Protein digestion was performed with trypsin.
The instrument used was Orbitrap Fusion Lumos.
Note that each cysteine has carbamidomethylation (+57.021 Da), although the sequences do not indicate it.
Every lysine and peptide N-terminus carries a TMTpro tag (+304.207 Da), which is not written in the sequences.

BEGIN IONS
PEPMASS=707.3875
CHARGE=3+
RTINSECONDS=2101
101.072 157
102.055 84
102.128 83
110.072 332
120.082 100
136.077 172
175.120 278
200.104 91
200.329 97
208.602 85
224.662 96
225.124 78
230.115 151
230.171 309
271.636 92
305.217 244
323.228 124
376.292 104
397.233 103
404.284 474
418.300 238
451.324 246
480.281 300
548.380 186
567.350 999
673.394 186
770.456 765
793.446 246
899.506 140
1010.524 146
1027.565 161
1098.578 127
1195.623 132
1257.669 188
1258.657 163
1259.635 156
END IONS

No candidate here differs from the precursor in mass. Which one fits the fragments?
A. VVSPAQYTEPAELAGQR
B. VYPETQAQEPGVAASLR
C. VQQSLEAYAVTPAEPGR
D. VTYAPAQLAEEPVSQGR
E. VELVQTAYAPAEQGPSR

VYPETQAQEPGVAASLR (B).

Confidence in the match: almost certain
Identified fragments: {"101.072": "imm. Q", "102.055": "imm. E", "136.077": "imm. Y", "175.120": "y1+", "200.104": "internal QA", "230.115": "internal TQ", "305.217": "cleaved tag", "376.292": "a1+", "404.284": "b1+", "567.350": "b2+", "673.394": "y7+", "770.456": "y8+", "793.446": "b4+", "899.506": "y9+", "1010.524": "y10-NH3+", "1027.565": "y10+", "1098.578": "y11+"}